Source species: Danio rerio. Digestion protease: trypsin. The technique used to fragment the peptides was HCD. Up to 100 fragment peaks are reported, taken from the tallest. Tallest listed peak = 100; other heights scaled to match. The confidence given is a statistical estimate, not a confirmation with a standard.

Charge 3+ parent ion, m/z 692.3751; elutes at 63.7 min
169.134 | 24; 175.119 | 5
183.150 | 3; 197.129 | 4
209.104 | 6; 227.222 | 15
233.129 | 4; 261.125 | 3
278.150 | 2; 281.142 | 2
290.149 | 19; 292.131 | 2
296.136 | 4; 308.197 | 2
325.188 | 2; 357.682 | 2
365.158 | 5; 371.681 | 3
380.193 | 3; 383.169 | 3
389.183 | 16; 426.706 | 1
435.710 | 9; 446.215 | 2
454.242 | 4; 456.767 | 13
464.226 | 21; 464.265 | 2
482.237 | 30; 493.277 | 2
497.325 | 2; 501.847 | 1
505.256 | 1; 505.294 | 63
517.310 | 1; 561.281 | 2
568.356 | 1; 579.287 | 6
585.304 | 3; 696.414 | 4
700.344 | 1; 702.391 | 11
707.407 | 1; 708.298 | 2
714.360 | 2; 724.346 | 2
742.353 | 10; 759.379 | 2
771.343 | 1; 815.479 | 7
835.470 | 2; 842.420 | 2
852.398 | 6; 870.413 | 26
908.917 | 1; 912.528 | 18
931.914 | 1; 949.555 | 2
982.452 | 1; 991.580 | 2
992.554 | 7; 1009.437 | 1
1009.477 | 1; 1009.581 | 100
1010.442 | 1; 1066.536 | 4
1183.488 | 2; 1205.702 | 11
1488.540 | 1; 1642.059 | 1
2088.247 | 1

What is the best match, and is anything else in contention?
AHSSVPYQPVPPLGQTLQR
Probability: 99%

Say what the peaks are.
m/z 1009.581: y9
m/z 505.294: y9++
m/z 482.237: b5
m/z 870.413: b8
m/z 169.134: internal VP-CO
m/z 464.226: b5-H2O
m/z 290.149: b6++
m/z 912.528: y8
m/z 389.183: internal PYQ
m/z 456.767: y8++
m/z 702.391: y6
m/z 1205.702: y11
m/z 742.353: b7
m/z 435.710: b8++
m/z 992.554: y9-NH3
m/z 815.479: y7
m/z 579.287: b6
m/z 852.398: b8-H2O
m/z 209.104: b2
m/z 175.119: y1
m/z 365.158: b4-H2O
m/z 454.242: a5
m/z 197.129: internal VP
m/z 233.129: internal PY-CO
m/z 1066.536: b10
m/z 296.136: b3
m/z 261.125: internal PY
m/z 371.681: b7++
m/z 383.169: b4
m/z 585.304: internal PYQPV
m/z 281.142: b6-H2O++
m/z 292.131: internal YQ
m/z 842.420: a8
m/z 991.580: y9-H2O
m/z 325.188: internal QPV
m/z 724.346: b7-H2O
m/z 561.281: b6-H2O
m/z 308.197: internal PPL
m/z 714.360: a7
m/z 493.277: internal PPLGQ
m/z 517.310: y4
m/z 426.706: b8-H2O++